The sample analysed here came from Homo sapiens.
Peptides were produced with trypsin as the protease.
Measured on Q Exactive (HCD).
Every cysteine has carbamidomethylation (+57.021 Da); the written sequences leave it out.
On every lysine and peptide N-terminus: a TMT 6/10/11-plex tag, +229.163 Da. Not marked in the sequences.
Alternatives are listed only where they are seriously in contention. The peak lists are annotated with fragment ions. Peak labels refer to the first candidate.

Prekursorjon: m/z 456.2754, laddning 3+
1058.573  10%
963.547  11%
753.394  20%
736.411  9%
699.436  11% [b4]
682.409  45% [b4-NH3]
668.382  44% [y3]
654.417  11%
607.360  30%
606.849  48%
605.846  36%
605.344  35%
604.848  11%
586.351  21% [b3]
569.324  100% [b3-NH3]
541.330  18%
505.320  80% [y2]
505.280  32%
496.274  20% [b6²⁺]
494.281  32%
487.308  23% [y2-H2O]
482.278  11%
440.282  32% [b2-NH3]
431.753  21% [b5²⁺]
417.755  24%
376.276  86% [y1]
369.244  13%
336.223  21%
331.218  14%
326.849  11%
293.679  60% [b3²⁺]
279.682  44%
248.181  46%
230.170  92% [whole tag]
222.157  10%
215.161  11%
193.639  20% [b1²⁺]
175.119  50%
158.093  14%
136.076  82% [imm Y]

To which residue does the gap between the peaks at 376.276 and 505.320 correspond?
Delta = 129.044; match: glutamate (E) (residue mass 129.043).

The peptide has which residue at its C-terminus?
It is lysine (K).

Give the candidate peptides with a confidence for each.
RAELYEK
Confidence: high

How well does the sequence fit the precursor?
Calculated m/z 456.2747 implies an error of +1.6 ppm.

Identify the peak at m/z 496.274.
m/z: 496.274 | Ion: b6²⁺ | Description: the first 6 residues (RAELYE), charge 2+

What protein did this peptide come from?
Tetratricopeptide repeat protein 1 (TTC1, Q99614), residues 195 to 201.